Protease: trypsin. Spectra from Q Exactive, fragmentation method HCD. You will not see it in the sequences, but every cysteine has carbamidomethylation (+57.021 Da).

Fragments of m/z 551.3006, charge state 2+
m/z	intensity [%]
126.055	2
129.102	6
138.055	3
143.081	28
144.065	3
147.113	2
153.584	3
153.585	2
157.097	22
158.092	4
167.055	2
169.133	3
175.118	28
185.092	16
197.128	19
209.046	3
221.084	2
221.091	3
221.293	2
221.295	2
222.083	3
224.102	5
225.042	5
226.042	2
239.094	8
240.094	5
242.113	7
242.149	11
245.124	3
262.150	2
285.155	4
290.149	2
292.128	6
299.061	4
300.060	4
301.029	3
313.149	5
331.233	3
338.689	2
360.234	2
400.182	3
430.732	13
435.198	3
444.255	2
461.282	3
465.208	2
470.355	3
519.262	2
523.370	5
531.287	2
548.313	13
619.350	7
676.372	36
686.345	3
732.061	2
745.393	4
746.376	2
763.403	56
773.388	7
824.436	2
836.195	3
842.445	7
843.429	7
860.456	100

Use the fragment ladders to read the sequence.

The 2+ precursor ion, m/z 551.3006, has neutral mass 1100.587 Da.

y series from the C-terminal end, starting value H2O + H+ (19.018):
y1 175.118: +156.100 = R
y3 360.234: +185.116 = perhaps G + K (order unknown)
y4 461.282: +101.048 = T
y5 548.313: +87.031 = S
y6 619.350: +71.037 = A
y7 676.372: +57.022 = G
y8 763.403: +87.031 = S
y9 860.456: +97.053 = P
Step from the last y ion to MH+: 241.14 = perhaps L/I + Q (order unknown)

b ladder from the N-terminus, baseline proton = 1.007:
b2 143.081: +142.074 = a gap consistent with A + A
b3 242.149: +99.068 = V

That gives [142.074 Da]VPSGAST[185.116 Da]R; these steps do not settle the rest.

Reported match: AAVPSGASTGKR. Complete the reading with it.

The gap of 142.074 is AA, calculated 142.074.
The gap of 185.116 is GK, calculated 185.116.
The peptide's calculated mass is 1100.594 Da.

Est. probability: 99%
Ion assignments: 143.081 b(2)+, 157.097 PS-CO internal, 158.092 y(1)-NH3+, 169.133 VP-CO internal, 175.118 y(1)+, 185.092 PS internal, 197.128 VP internal, 224.102 PSG-H2O internal, 242.113 PSG internal, 242.149 b(3)+, 313.149 PSGA internal, 338.689 y(7)++, 360.234 y(3)+, 400.182 PSGAS internal, 430.732 y(9)++, 444.255 y(4)-NH3+, 461.282 y(4)+, 531.287 y(5)-NH3+, 548.313 y(5)+, 619.350 y(6)+, 676.372 y(7)+, 745.393 y(8)-H2O+, 746.376 y(8)-NH3+, 763.403 y(8)+, 842.445 y(9)-H2O+, 843.429 y(9)-NH3+, 860.456 y(9)+